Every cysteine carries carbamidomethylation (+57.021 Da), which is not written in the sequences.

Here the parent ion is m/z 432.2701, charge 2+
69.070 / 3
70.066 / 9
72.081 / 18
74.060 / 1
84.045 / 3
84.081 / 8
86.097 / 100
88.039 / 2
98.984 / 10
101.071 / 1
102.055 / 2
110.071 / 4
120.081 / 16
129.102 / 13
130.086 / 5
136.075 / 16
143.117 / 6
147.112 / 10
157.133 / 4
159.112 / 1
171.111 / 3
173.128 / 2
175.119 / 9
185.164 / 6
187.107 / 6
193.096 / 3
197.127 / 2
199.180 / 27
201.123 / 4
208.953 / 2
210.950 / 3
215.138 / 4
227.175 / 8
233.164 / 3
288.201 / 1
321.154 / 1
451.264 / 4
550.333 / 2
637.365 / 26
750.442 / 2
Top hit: ILSVLYR
Estimated confidence: 0.99
Modified residues: none; Formula: C41H70N10O10; Calculated mass: 862.5276 Da; Precursor error: -2.3 ppm; Share of listed intensity explained: 65%; Cleavages seen: 5 of 6; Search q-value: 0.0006; Residues the ladder does not order: L5-Y6
Interpreted peaks: 86.10 immonium L/I, 199.18 a2, 637.37 y5, 72.08 immonium V, 136.08 immonium Y, 175.12 y1, 227.18 b2, 187.11 internal-SV, 201.12 internal-LS, 451.26 y3, 750.44 y6, 173.13 internal-LS-CO, 550.33 y4, 321.15 y2-NH3, 159.11 internal-SV-CO

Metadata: The sample derives from Nasonia vitripennis. Proteins were cut into peptides with trypsin. Data were collected on Q Exactive HF.